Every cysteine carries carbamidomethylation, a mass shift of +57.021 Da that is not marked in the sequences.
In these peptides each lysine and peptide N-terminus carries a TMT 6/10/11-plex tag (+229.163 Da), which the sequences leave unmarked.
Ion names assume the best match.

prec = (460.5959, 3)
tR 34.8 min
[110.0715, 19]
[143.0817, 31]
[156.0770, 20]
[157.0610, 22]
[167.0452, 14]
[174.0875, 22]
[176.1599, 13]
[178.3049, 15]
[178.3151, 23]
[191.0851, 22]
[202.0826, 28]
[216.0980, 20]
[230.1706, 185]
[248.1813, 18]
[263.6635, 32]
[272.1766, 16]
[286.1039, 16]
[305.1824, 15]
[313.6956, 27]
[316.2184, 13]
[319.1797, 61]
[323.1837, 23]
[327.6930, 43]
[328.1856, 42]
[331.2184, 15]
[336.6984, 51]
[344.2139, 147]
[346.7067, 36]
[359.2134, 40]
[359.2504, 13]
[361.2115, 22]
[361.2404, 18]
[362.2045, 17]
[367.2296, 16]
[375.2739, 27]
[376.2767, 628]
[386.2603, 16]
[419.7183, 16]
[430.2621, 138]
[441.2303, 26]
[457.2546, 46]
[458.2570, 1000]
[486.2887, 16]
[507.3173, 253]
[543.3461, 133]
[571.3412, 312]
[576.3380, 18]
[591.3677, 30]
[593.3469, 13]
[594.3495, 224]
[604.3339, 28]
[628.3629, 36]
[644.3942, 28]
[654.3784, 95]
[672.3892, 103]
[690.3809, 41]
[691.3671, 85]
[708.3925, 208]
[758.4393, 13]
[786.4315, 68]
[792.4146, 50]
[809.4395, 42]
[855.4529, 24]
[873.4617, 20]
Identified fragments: b2 at 458.2570, y1 at 376.2767, b3 at 571.3412, y2 at 507.3173, y3 at 594.3495, y4 at 708.3925, tag ion at 230.1706, b1 at 344.2139, a2 at 430.2621, a3 at 543.3461, b4 at 672.3892, b4-H2O at 654.3784, y4-NH3 at 691.3671, b5 at 786.4315, y5-NH3 at 792.4146, y5 at 809.4395, y4-H2O at 690.3809, int NS at 202.0826, a4 at 644.3942, b2-NH3 at 441.2303, b6-H2O at 855.4529, int NS-CO at 174.0875, b6 at 873.4617, int TN at 216.0980, y3-H2O at 576.3380, y1-NH3 at 359.2504, a5 at 758.4393, a1 at 316.2184
Best match: NNLTNSMK - 99%
Mods: only the fixed ones
Mass error: +1.0 ppm
Matched intensity: 81%
Bond coverage: 7 of 7
Observed mass: 1378.766 Da
Order not shown by the fragments: none

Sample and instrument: The sample is from Arabidopsis thaliana. Sample details: strain: Col-4; material: seedlings; genotype: wild type; medium: half-strength Murashige and Skoog, 1% sucrose, agar; fraction: 5. Proteins were digested with trypsin. The measurements used Orbitrap Fusion Lumos as the mass spectrometer and HCD for fragmentation.